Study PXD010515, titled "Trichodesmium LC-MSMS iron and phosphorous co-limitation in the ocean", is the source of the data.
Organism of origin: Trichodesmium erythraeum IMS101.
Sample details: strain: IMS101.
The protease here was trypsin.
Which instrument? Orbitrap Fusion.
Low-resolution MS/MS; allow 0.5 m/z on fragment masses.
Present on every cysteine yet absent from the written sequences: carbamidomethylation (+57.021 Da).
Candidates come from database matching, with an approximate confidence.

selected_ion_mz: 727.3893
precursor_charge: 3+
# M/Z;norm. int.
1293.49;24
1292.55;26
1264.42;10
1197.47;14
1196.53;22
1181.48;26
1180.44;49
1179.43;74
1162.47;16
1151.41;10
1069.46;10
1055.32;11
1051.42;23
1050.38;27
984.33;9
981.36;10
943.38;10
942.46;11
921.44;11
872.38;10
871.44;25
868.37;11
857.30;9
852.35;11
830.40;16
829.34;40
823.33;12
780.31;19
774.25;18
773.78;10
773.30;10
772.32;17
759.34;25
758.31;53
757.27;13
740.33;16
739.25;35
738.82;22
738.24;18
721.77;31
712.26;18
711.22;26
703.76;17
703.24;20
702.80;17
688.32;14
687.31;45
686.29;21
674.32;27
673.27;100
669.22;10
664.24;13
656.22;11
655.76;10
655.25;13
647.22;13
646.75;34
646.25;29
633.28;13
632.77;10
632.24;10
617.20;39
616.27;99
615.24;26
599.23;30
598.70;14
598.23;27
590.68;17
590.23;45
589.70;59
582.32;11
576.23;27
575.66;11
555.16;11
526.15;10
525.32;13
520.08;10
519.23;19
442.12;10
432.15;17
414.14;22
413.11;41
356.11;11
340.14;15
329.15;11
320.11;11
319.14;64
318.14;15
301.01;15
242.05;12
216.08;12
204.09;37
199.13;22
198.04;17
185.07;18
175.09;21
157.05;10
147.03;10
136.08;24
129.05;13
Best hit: QSLENRPLEELLAAPSIN[+0.9840]GK (confidence 98%)
Formula: C94H158N26O33; Mass error: -1.1 ppm; Share of listed intensity explained: 35%; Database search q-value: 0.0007; Protein match: L-glutamate gamma-semialdehyde dehydrogenase (Tery_3446, Q10YY5); Position in protein: 442-461; Organism: Trichodesmium erythraeum; Order not fixed by the main ion series: Q1-S2, E4-P7, L8-E10
Annotation: 616.27 y6 | 319.14 y3 | 589.70 b10-H2O²⁺ | 758.31 y8 | 687.31 y7 | 413.11 b7²⁺ | 617.20 y6 M+1 | 204.09 y2 | 646.75 b11-H2O²⁺ or b11-NH3²⁺ | 598.23 y6-H2O | 759.34 y8 M+1 | 871.44 y9 | 1196.53 b10 | 519.23 y5 | 198.04 b2-H2O | 432.15 y4 | 598.70 b10²⁺ | 1197.47 b10 M+1 | 688.32 y7 M+1 | 129.05 y1-H2O | 655.25 b11²⁺ | 216.08 b2 | 329.15 b3 | 555.16 b5-NH3 | 921.44 b8-NH3 | 872.38 y9 M+1 | 147.03 y1